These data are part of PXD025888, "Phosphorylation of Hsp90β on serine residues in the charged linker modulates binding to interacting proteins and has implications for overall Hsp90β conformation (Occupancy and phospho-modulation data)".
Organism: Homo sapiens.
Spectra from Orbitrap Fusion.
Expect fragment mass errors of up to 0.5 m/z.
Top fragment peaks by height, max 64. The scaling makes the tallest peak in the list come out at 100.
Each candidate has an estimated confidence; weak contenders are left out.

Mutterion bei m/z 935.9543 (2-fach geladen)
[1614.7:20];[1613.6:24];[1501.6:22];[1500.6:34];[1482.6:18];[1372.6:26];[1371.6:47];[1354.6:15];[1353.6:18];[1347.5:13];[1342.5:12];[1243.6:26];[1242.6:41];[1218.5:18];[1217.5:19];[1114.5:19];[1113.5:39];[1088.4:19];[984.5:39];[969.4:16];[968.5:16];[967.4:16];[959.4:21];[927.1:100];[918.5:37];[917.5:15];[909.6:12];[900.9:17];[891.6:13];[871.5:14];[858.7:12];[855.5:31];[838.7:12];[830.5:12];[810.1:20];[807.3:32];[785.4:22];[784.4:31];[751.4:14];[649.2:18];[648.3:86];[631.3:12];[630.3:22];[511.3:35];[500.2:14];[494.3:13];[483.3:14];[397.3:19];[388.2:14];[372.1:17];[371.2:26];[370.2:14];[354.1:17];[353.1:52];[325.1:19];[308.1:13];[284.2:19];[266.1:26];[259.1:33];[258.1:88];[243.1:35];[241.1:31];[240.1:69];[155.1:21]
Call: EQLEEEEEAK[Label:13C(6)15N(2)]HNLEK[Label:13C(6)15N(2)]
Posterior probability: 0.99
Modified residues: a heavy SILAC label on K10 and a heavy SILAC label on K15 | Formula: C65[13C]12H123N17[15N]4O32 | Calculated monoisotopic mass: 1869.8927 Da | Share of listed intensity explained: 69% | Source protein: Myosin-9 (MYH9, P35579) | Organism: Homo sapiens
Fragment annotation:
prec-H2O++	927.1
b2	258.1
y5	648.3
b2-H2O	240.1
b3-H2O	353.1
y11	1371.6
y10	1242.6
y8	984.5
y9	1113.5
y4	511.3
y12	1500.6
y13++	807.3
y7	855.5
y6	784.4
y11 isotope	1372.6
b3	371.2
y2-H2O	266.1
y10 isotope	1243.6
y13	1613.6
y5-H2O	630.3
y12 isotope	1501.6
y1	155.1
y13 isotope	1614.7
y9 isotope	1114.5
y3	397.3
y2	284.2
y11-H2O	1353.6
y12-H2O	1482.6
y5 isotope	649.2
y8-NH3	967.4
y14++	871.5
b4-NH3	483.3
b4	500.2
y12++	751.4
y4-NH3	494.3
b11-H2O	1342.5